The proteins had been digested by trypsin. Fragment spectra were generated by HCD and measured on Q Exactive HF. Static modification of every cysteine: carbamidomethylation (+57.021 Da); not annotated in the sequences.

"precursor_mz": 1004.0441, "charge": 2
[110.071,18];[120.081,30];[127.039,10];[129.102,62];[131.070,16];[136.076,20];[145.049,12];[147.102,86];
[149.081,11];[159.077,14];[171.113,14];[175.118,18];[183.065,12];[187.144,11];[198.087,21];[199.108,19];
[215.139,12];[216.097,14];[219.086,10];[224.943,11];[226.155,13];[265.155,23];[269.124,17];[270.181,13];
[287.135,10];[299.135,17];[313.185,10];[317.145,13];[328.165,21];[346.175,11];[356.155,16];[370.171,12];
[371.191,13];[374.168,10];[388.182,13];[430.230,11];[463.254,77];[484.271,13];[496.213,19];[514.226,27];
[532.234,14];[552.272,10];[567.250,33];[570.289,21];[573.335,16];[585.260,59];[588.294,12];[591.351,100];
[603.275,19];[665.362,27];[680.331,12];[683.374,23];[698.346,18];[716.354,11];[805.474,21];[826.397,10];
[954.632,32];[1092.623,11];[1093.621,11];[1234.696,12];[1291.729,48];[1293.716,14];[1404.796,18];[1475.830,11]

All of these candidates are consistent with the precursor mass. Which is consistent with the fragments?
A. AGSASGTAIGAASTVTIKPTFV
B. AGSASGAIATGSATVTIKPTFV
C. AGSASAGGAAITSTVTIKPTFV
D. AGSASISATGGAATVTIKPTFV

Answer: A, AGSASGTAIGAASTVTIKPTFV.

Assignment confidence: 99%
Identified fragments: 265.16: y2 | 463.25: y4 | 591.35: y5 | 805.47: y7 | 1092.62: y10 | 1234.70: y12 | 1291.73: y13 | 1404.80: y14 | 1475.83: y15 | 216.10: b3 | 287.14: b4 | 374.17: b5 | 532.23: b7 | 603.28: b8 | 716.35: b9 | 573.34: y5-H2O | 198.09: b3-H2O | 269.12: b4-H2O | 356.16: b5-H2O | 514.23: b7-H2O | 585.26: b8-H2O | 698.35: b9-H2O | 826.40: b11-H2O | 159.08: int. SA | 171.11: int. IG | 187.14: int. TI-CO | 199.11: int. PT | 215.14: int. TI | 226.16: int. KP | 313.19: int. AIGA | 317.15: int. ASGT | 328.17: int. PTF-H2O | 346.18: int. PTF | 120.08: imm. F | 1093.62: y10 13C